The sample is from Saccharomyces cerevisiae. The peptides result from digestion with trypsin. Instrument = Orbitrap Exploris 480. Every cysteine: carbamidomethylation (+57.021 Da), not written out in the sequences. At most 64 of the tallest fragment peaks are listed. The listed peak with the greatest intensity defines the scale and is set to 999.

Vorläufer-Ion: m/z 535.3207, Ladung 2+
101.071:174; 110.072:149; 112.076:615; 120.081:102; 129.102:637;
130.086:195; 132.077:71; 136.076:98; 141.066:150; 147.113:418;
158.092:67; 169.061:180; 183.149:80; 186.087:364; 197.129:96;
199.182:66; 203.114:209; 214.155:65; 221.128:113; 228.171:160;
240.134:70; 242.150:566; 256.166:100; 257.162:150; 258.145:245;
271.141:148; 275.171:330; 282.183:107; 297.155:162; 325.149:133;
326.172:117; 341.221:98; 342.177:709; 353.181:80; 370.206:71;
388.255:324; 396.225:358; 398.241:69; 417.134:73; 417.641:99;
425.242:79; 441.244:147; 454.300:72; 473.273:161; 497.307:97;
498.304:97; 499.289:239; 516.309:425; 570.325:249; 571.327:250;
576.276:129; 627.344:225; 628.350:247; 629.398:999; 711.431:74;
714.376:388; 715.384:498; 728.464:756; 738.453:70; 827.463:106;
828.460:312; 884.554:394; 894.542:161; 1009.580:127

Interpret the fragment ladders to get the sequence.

At charge 2+, a precursor m/z of 535.3207 gives a neutral mass of 1068.627 Da.

y ions in order from the C-terminus, measured from water plus a proton (19.018):
y1 147.113: +128.095 = K
y2 275.171: +128.058 = Q
y3 388.255: +113.084 = L/I
y4 516.309: +128.054 = Q
y5 629.398: +113.089 = L/I
y6 728.464: +99.066 = V
y(n) 884.554: +156.090 = maybe R, or G + V; order not shown
From the final y ion to the full peptide (MH+): 185.08 = maybe A + N, or G + Q; order not shown

From the N-terminus, the b series, with one proton (1.007) as its origin:
b2 186.087: +185.080 = maybe A + N, or G + Q; order not shown
b(n) 342.177: +156.090 = maybe R, or G + V; order not shown
b(n) 441.244: +99.067 = V

Partial sequence: [185.080 Da][156.090 Da]VLQLQK. I and L are not distinguished.

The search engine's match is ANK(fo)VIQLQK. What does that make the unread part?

185.080: AN, 185.080 by calculation
156.090: K(fo), 156.090 by calculation
Peptide mass: 1068.629 Da (calculated).

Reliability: fairly confident, 90%
Ions assigned: 101.071 immonium Q, 129.102 y1-H2O, 130.086 y1-NH3, 147.113 y1, 158.092 a2, 169.061 b2-NH3, 186.087 b2, 214.155 internal-IQ-CO, 221.128 b4^2+, 228.171 internal-K(fo)V-CO, 242.150 internal-IQ, 256.166 internal-K(fo)V, 257.162 y2-H2O, 258.145 y2-NH3, 271.141 internal-NK(fo), 275.171 y2, 325.149 b3-NH3, 341.221 internal-VIQ, 342.177 b3, 370.206 internal-NK(fo)V, 388.255 y3, 398.241 b7^2+, 441.244 b4, 454.300 internal-VIQL, 497.307 internal-K(fo)VIQ, 498.304 y4-H2O, 499.289 y4-NH3, 516.309 y4, 629.398 y5, 711.431 y6-NH3, 728.464 y6, 884.554 y7